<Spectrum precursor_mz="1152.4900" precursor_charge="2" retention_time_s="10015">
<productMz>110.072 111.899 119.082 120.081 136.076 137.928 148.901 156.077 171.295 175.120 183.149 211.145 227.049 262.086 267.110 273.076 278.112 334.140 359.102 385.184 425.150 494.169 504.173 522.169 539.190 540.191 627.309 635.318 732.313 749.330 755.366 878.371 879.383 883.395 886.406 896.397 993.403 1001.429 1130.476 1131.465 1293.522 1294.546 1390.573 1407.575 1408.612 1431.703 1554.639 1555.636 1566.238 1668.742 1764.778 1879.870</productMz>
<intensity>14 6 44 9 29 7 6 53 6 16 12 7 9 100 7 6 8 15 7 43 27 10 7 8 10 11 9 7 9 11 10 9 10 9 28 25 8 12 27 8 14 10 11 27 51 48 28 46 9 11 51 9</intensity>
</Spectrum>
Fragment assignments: 110.072 [immonium H]; 120.081 [immonium F]; 136.076 [immonium Y]; 156.077 [y1]; 183.149 [internal PL-CO]; 211.145 [internal PL]; 262.086 [b2]; 267.110 [y2-NH3]; 278.112 [internal YN]; 385.184 [y3]; 425.150 [b3]; 504.173 [internal EDMQ]; 522.169 [b4-NH3]; 539.190 [b4]; 540.191 [b4 iso1]; 627.309 [y5]; 635.318 [internal PLFNY]; 732.313 [b6-NH3]; 749.330 [b6]; 755.366 [y6]; 878.371 [b7-H2O]; 879.383 [b7-NH3]; 886.406 [y7]; 896.397 [b7]; 993.403 [b8-NH3]; 1001.429 [y8]; 1130.476 [y9]; 1293.522 [y10]; 1390.573 [y11-NH3]; 1407.575 [y11]; 1554.639 [y12]; 1555.636 [y12 iso1]; 1764.778 [y14]
First choice: TC[Carbamidomethyl]YNPLFNYEDMQEITQH at M+1
Certainty: 0.90
Close rivals: none found
Chemical formula: C100H143N25O34S2
Intensity explained: 70%
Bonds covered: 13 of 17
Protein match: Protein NDRG1 (NDRG1, Q92597)
Protein positions: 71-88
Neutral mass: 2302.965 Da (M+1 peak)
Stretches of unproven order: T1-C2, P5-L6, E14-I15, T16-Q17

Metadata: Sample source (organism): Homo sapiens. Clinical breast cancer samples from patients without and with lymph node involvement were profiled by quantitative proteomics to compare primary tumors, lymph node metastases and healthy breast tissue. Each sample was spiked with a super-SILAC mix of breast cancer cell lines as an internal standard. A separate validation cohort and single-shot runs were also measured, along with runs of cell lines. Sample conditions: material: cell line. Peptides were fragmented with HCD.